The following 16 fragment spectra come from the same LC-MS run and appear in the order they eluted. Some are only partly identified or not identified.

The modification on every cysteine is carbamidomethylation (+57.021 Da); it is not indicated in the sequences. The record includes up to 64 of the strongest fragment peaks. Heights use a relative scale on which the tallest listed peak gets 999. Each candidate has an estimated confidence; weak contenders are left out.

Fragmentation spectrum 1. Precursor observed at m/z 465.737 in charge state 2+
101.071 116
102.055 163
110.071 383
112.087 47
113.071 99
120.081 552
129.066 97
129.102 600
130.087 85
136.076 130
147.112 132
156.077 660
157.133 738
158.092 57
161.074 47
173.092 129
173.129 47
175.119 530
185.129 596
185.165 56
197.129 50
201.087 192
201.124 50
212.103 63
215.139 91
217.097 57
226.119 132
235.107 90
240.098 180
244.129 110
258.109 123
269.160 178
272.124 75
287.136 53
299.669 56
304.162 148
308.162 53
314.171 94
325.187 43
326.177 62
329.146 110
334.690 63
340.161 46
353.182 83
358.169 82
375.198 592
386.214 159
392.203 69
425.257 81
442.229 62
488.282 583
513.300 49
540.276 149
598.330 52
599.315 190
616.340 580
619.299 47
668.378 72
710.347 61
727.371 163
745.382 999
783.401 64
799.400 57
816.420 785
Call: FDKDGVLH, probability 0.85
Modifications: none; Backbone bonds with an ion: 6 of 7; Source protein: phosphoenolpyruvate carboxykinase (GTP) (DPMN_174514, A0A9D4E6I1)
Explained peaks: 156.077 = y1, 120.081 = Imm-F, 110.071 = Imm-H, 269.160 = y2, 540.276 = y5, 235.107 = a2, 425.257 = y4, 668.378 = y6, 392.203 = y7 2+, 783.401 = y7, 334.690 = y6 2+, 326.177 = y6-NH3 2+

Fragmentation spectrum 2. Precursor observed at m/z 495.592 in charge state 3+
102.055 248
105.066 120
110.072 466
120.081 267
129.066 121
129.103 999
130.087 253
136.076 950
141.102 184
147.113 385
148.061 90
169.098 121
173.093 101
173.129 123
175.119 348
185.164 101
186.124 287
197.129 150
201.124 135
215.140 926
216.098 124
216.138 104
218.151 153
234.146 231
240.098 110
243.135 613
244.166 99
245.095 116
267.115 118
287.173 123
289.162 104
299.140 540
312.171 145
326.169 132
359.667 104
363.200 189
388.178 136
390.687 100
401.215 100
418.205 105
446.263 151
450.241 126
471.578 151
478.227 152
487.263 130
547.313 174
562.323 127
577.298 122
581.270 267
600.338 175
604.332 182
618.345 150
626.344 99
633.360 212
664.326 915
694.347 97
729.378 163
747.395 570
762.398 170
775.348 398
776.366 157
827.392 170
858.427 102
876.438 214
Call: APM(ox)VLGHEAAGTVSK isolated at M+1, probability 0.90
Modifications: oxidation on M3; Backbone bonds with an ion: 8 of 14
Explained peaks: 129.103 = y1-H2O, 110.072 = Imm-H, 147.113 = y1, 130.087 = y1-NH3, 102.055 = Imm-E, 234.146 = y2, 633.360 = y7, 141.102 = a2, 762.398 = y8, 471.578 = y14 3+, 562.323 = y6, 450.241 = y9 2+, 169.098 = b2, 216.138 = y2-H2O

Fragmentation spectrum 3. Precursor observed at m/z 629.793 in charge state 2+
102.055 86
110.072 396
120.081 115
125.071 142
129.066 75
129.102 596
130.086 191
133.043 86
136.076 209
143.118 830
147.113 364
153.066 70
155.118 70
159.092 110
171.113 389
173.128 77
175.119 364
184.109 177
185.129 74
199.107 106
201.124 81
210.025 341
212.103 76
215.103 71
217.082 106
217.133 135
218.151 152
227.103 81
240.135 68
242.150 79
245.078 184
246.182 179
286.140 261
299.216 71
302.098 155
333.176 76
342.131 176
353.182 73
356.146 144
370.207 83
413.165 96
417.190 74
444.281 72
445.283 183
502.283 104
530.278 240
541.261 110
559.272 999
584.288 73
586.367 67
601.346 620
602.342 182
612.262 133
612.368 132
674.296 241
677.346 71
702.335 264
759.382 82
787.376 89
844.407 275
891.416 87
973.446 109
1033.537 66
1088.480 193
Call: no reliable match

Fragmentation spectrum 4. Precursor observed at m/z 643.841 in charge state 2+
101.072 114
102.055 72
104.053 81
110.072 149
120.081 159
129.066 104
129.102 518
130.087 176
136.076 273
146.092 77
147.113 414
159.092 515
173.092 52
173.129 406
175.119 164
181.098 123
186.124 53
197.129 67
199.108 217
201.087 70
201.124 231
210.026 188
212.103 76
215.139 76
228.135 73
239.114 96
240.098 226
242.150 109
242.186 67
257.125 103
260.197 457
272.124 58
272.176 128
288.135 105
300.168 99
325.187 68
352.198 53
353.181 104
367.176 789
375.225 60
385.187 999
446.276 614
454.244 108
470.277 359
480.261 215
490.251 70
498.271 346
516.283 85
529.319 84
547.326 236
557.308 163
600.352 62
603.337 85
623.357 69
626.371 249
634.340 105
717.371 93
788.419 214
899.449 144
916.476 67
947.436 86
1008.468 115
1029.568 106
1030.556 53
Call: QQLQANLDDLK isolated at M+1, probability 0.99
Modifications: none; Backbone bonds with an ion: 8 of 10; Source protein: Paramyosin (DPMN_112278, A0A9D4QQI0)
Explained peaks: 129.102 = y1-H2O, 260.197 = y2, 147.113 = y1, 498.271 = b4, 240.098 = b2-NH3, 480.261 = b4-H2O, 788.419 = y7, 130.087 = y1-NH3, 899.449 = y8-NH3, 1008.468 = b9-H2O, 101.072 = a1, 1029.568 = y9, 634.340 = parent-H2O 2+, 353.181 = b3-NH3, 257.125 = b2, 239.114 = b2-H2O, 603.337 = y5, 490.251 = y4, 242.186 = y2-H2O, 916.476 = y8, 375.225 = y3, 352.198 = b3-H2O

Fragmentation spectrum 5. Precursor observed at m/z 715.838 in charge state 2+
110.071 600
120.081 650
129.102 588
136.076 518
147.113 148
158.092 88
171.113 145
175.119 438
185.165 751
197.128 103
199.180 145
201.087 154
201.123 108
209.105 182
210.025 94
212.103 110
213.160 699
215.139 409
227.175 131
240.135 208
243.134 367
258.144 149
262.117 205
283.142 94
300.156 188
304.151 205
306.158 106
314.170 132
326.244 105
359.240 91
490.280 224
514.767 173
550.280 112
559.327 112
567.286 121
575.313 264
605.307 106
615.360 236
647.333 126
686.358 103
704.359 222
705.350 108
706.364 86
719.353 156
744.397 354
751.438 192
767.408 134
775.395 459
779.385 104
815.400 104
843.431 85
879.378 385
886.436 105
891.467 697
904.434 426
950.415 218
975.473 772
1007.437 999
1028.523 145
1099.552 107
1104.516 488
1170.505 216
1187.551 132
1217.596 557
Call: IEGEDYDKFWK isolated at M+1, probability 0.45
Explained peaks: 120.081 = Imm-F, 129.102 = y1-H2O, 136.076 = Imm-Y, 215.139 = a2, 243.134 = b2, 950.415 = b8, 1170.505 = y9-NH3, 300.156 = b3, 147.113 = y1, 1187.551 = y9, 886.436 = y6, 706.364 = y5-NH3

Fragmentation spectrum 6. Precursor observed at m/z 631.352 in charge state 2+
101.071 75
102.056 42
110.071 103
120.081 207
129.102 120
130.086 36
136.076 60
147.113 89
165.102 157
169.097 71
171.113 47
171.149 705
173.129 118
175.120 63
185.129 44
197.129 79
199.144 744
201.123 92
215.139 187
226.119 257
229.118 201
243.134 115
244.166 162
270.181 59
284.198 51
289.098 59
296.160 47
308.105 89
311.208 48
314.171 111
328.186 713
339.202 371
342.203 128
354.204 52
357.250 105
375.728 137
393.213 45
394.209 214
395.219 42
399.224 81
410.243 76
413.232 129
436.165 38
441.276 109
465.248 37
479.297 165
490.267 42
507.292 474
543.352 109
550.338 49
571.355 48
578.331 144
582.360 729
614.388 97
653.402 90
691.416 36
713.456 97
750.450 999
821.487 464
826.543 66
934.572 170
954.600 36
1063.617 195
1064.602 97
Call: FCQLVAPTVVK, probability 0.85
Modifications: only the fixed ones; Backbone bonds with an ion: 6 of 10; Source protein: Saposin B-type domain-containing protein (DPMN_024834, A0A9D4LS46)
Explained peaks: 120.081 = Imm-F, 129.102 = y1-H2O, 543.352 = y5, 614.388 = y6, 713.456 = y7, 147.113 = y1, 308.105 = b2, 101.071 = Imm-Q, 826.543 = y8, 436.165 = b3, 954.600 = y9, 130.086 = y1-NH3

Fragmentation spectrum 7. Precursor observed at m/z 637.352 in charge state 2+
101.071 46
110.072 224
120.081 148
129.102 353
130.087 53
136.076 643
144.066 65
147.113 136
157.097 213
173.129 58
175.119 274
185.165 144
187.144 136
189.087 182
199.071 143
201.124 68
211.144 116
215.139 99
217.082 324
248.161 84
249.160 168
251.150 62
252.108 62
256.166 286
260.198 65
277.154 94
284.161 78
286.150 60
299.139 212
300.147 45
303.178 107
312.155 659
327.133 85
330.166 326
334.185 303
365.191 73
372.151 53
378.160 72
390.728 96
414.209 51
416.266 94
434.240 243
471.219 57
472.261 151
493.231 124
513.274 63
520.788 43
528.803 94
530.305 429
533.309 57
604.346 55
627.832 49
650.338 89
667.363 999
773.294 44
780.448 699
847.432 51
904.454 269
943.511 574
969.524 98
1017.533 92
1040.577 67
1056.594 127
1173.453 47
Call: GVVIGNEAVWTK isolated at M+1, probability 0.99
Modifications: none; Backbone bonds with an ion: 9 of 11
Explained peaks: 129.102 = a2, 256.166 = b3, 904.454 = y8, 434.240 = y3, 157.097 = b2, 147.113 = y1, 1017.533 = y9, 248.161 = y2, 533.309 = y4, 604.346 = y5, 130.087 = y1-NH3, 847.432 = y7

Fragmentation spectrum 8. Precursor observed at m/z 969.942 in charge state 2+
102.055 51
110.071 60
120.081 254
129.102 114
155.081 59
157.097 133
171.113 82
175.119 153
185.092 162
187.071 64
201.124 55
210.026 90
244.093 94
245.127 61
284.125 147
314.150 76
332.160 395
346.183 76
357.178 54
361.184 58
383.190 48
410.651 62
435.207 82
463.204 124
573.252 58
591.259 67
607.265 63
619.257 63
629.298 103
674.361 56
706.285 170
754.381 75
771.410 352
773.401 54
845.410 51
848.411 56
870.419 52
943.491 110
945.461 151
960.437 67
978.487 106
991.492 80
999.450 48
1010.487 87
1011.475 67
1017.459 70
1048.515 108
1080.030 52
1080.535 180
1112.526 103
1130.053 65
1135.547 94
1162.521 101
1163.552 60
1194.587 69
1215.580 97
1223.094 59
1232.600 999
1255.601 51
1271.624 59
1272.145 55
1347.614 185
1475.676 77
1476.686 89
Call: SPFMQDPSGGYPGLNQSR isolated at M+1, probability 0.99
Modifications: none; Backbone bonds with an ion: 11 of 17; Source protein: K Homology domain-containing protein (DPMN_150610, A0A9D4FE32)
Explained peaks: 1232.600 = y12, 332.160 = b3, 771.410 = y7, 120.081 = Imm-F, 1347.614 = y13, 706.285 = b6, 185.092 = b2, 175.119 = y1, 157.097 = a2, 463.204 = b4, 1048.515 = y10, 1215.580 = y12-NH3, 1135.547 = y11, 244.093 = int QD, 1476.686 = y14 13C, 171.113 = int GL, 435.207 = a4, 991.492 = y9, 1475.676 = y14, 314.150 = b3-H2O, 754.381 = y7-NH3, 960.437 = parent-H2O 2+, 591.259 = b5, 619.257 = int PFMQD, 245.127 = y2-NH3, 155.081 = int PG, 573.252 = b5-H2O, 674.361 = y6

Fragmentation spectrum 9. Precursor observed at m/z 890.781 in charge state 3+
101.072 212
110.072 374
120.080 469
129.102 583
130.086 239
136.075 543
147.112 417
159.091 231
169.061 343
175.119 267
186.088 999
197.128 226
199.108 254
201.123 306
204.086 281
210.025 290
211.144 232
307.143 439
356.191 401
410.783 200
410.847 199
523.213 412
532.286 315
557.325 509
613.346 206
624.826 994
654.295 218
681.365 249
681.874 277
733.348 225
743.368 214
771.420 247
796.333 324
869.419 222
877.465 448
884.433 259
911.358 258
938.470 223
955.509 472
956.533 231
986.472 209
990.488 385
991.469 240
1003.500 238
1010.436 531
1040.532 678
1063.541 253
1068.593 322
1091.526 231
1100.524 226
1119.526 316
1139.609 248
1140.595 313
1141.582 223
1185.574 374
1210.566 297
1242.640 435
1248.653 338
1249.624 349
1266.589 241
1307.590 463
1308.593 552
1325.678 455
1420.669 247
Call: GQLGLGHTNRVDIPTVVDCLSECK isolated at M+2, probability 0.99
Modifications: only the fixed ones; Backbone bonds with an ion: 14 of 23; Source protein: RCC1-like domain-containing protein (DPMN_157672, A0A9D4EIG8)
Explained peaks: 186.088 = b2, 624.826 = b12 2+, 129.102 = y1-H2O, 1308.593 = y11 13C, 1010.436 = y8, 1307.590 = y11, 307.143 = y2, 147.112 = y1, 523.213 = y4, 356.191 = b4, 110.072 = Imm-H, 1185.574 = y21 2+, 169.061 = b2-NH3, 1248.653 = b12, 796.333 = y6, 201.123 = int TV, 1210.566 = y10, 884.433 = parent-NH3 3+, 911.358 = y7, 199.108 = int PT, 681.365 = b13 2+, 1420.669 = y12, 771.420 = b15-H2O 2+, 130.086 = y1-NH3, 1003.500 = y17 2+, 211.144 = int IP, 1091.526 = y19-H2O 2+, 1100.524 = y19 2+, 654.295 = y11 2+, 101.072 = Imm-Q

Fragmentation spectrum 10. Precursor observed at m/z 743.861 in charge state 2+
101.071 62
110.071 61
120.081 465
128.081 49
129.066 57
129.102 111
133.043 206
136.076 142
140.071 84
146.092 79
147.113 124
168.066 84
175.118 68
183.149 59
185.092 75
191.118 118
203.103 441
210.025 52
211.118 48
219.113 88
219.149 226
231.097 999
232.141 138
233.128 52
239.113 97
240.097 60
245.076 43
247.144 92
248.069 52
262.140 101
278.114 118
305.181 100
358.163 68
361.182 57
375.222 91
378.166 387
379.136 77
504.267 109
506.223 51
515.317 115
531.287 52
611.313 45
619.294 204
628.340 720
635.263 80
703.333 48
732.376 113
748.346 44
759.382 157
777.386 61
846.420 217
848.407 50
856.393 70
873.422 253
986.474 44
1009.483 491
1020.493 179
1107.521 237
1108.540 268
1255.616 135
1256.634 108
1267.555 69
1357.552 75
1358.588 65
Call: TEFVYNIDEIDK isolated at M+1, probability 0.99
Modifications: none; Backbone bonds with an ion: 10 of 11; Source protein: Sulfatase N-terminal domain-containing protein (DPMN_016123, A0A9D4N937)
Explained peaks: 231.097 = b2, 1009.483 = y8, 120.081 = Imm-F, 203.103 = a2, 378.166 = b3, 219.149 = int FV-CO, 846.420 = y7, 619.294 = y5, 136.076 = Imm-Y, 1255.616 = y10, 147.113 = y1, 278.114 = int YN, 732.376 = y6, 129.102 = y1-H2O, 504.267 = y4, 262.140 = y2, 247.144 = int FV, 375.222 = y3, 358.163 = int IDE, 506.223 = int YNID, 245.076 = int DE

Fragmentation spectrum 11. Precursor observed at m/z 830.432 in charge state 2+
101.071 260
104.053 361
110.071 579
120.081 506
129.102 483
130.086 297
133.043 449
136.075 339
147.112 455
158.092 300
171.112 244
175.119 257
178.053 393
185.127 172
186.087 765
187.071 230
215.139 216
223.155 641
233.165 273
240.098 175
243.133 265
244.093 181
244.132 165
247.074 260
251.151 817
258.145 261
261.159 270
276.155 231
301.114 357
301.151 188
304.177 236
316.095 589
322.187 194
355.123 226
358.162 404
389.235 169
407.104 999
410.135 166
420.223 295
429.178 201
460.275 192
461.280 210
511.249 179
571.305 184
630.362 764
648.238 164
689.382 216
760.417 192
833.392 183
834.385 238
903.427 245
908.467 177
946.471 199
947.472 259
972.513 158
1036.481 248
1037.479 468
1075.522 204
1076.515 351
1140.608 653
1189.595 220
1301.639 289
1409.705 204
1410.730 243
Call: LEDLIELYEHAASR isolated at M+1, probability 0.60
Explained peaks: 110.071 = Imm-H, 358.162 = b3, 136.075 = Imm-Y, 158.092 = y1-NH3, 243.133 = b2, 947.472 = y8 13C, 175.119 = y1, 215.139 = a2, 1075.522 = y9, 946.471 = y8, 833.392 = y7

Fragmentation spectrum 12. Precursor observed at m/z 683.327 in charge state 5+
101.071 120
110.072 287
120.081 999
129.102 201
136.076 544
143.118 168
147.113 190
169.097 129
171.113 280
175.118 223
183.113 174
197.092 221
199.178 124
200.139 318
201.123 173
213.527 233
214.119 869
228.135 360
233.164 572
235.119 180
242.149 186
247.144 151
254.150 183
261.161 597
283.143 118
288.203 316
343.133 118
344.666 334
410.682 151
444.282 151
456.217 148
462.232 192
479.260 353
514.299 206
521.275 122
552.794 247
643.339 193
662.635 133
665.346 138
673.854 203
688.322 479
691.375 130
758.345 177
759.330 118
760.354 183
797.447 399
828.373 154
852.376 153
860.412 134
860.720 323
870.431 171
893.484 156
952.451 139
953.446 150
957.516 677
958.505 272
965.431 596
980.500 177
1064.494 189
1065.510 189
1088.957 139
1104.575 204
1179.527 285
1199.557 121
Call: VNLGAVFMPHGLGHFMGIDTHDVGGYPEGTER isolated at M+2, probability 0.90
Modifications: none; Backbone bonds with an ion: 7 of 31; Source protein: Xaa-Pro dipeptidase (DPMN_175637, A0A9D4IG83)
Explained peaks: 120.081 = Imm-F, 214.119 = b2, 965.431 = y9, 136.076 = Imm-Y, 688.322 = y6, 228.135 = int GAV, 344.666 = y6 2+, 110.072 = Imm-H, 1179.527 = y11, 175.118 = y1, 197.092 = b2-NH3, 462.232 = y4, 1064.494 = y10, 242.149 = int LGA

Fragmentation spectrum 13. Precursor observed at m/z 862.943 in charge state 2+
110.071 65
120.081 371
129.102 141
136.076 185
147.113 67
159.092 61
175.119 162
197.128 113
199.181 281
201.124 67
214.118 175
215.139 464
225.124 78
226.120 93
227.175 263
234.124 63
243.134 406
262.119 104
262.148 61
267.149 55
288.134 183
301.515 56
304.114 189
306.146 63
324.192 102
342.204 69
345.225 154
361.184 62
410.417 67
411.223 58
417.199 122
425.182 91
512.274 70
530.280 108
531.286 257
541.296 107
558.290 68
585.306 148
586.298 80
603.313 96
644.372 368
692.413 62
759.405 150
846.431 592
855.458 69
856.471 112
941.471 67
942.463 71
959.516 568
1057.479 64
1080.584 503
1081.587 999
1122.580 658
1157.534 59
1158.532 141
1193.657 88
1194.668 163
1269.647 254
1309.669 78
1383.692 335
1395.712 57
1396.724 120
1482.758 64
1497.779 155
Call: ELVNFYLSDIGEGIR, probability 0.99
Modifications: none; Backbone bonds with an ion: 11 of 14; Source protein: Dihydrolipoamide acetyltransferase component of pyruvate dehydrogenase complex (DPMN_092180, A0A9D4L3F9)
Explained peaks: 1122.580 = y10, 846.431 = y8, 959.516 = y9, 215.139 = a2, 243.134 = b2, 120.081 = Imm-F, 644.372 = y6, 1383.692 = y12, 531.286 = y5, 1269.647 = y11, 136.076 = Imm-Y, 214.118 = int VN, 175.119 = y1, 345.225 = y3, 759.405 = y7, 585.306 = b5-H2O, 262.119 = int NF, 324.192 = b3-H2O, 603.313 = b5, 425.182 = int NFY, 225.124 = b2-H2O, 342.204 = b3, 201.124 = int LS, 1482.758 = y13, 234.124 = int NF-CO

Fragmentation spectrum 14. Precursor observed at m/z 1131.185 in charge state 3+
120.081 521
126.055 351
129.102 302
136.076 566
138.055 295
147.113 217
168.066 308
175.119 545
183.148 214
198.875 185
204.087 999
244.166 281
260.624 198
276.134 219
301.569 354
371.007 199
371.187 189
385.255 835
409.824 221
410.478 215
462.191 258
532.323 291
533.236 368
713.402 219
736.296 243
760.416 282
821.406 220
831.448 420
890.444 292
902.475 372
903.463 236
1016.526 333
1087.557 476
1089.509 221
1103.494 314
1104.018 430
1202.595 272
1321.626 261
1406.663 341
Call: GMYDNTVIVFTTDNGGPSN(deam)GFDANAANNFPLR isolated at M+1, probability 0.40; GMYDNTVIVFTTDN(deam)GGPSNGFDANAANNFPLR isolated at M+1, probability 0.35; GMYDNTVIVFTTDNGGPSNGFDANAANNFPLR isolated at M+2, probability 0.10; GMYDN(deam)TVIVFTTDNGGPSNGFDANAANNFPLR isolated at M+1, probability 0.05
The 1 Da shift has two readings: isotope or deamidation.
Explained peaks (best match): 385.255 = y3, 136.076 = Imm-Y, 175.119 = y1, 120.081 = Imm-F, 1087.557 = y10, 831.448 = y7, 902.475 = y8, 1406.663 = y13, 1016.526 = y9, 532.323 = y4, 760.416 = y6, 1202.595 = y11

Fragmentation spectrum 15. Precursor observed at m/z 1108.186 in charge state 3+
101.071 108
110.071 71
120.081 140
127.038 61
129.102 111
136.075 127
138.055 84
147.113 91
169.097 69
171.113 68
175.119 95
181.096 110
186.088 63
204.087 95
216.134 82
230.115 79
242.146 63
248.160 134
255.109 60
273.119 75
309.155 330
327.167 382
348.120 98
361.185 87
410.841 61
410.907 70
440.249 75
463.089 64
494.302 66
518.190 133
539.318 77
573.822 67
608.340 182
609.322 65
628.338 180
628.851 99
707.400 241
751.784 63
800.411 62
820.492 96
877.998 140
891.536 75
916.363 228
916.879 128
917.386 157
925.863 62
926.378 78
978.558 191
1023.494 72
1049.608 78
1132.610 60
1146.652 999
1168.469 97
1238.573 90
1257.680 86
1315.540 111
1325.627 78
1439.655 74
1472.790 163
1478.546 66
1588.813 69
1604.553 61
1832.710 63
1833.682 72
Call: QGSVSDN(deam)SCHLFCELDPTQPASAIVNFVTK, probability 0.55; QGSVSDNSCHLFCELDPTQPASAIVNFVTK isolated at M+1, probability 0.30
The 1 Da shift has two readings: isotope or deamidation.
Source protein: SH2 domain-containing protein (DPMN_187075, A0A9D4DNT6)
Explained peaks (best match): 1146.652 = y11, 327.167 = int PTQ, 309.155 = int PTQ-H2O, 707.400 = y6, 978.558 = y9, 608.340 = y5, 1472.790 = y14, 917.386 = b16-H2O 2+ 13C, 120.081 = Imm-F, 248.160 = y2, 518.190 = int CELD, 916.879 = b16-H2O 2+, 1315.540 = b12-H2O, 129.102 = y1-H2O, 101.071 = a1, 628.851 = y12-H2O 2+, 1168.469 = b11-H2O, 820.492 = y7, 147.113 = y1, 361.185 = int VNF, 1257.680 = y12-NH3, 230.115 = int TQ, 1049.608 = y10, 539.318 = int PASAIV, 440.249 = int PASAI, 273.119 = b3, 891.536 = y8, 1833.682 = b16-NH3, 110.071 = Imm-H, 169.097 = int PA, 573.822 = y11 2+, 494.302 = y4, 186.088 = b2, 1832.710 = b16-H2O, 925.863 = b16 2+, 255.109 = b3-H2O

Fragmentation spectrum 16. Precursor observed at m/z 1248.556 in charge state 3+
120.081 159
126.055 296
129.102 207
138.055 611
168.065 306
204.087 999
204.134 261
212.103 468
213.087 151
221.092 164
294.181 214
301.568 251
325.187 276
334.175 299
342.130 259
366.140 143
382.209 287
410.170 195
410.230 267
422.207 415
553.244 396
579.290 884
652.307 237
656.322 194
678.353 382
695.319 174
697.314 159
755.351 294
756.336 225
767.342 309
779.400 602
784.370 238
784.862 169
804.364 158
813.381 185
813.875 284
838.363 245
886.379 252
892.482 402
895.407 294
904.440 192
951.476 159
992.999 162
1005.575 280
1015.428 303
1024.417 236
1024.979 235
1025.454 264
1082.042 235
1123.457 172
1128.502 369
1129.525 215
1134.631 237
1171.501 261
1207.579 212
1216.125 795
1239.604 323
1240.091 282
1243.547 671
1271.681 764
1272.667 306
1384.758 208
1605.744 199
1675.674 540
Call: GFDNLHAMEIDPN(deam)LGISELPDEYFEQDVMSMGK isolated at M+1, probability 0.75; GFDNLHAMEIDPNLGISELPDEYFEQDVMSMGK isolated at M+2, probability 0.10
The 1 Da shift has two readings: isotope or deamidation.
Source protein: ArsA/GET3 Anion-transporting ATPase-like domain-containing protein (DPMN_137526, A0A9D4JES5)
Explained peaks (best match): 1243.547 = b11, 1675.674 = y14, 422.207 = y4, 553.244 = y5, 1128.502 = b10, 767.342 = y7, 1015.428 = b9, 895.407 = y8, 755.351 = b7, 1171.501 = y10, 204.134 = y2, 342.130 = int PDE, 886.379 = b8, 838.363 = y14 2+, 652.307 = y6, 129.102 = y1-H2O, 813.381 = b15 2+, 784.862 = b14 2+, 120.081 = Imm-F, 804.364 = b15-H2O 2+

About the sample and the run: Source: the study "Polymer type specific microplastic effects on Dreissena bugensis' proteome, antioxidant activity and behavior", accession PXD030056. Organism(s): Dreissena rostriformis bugensis. Proteolysis was carried out with trypsin. The peptides were measured on Q Exactive HF-X.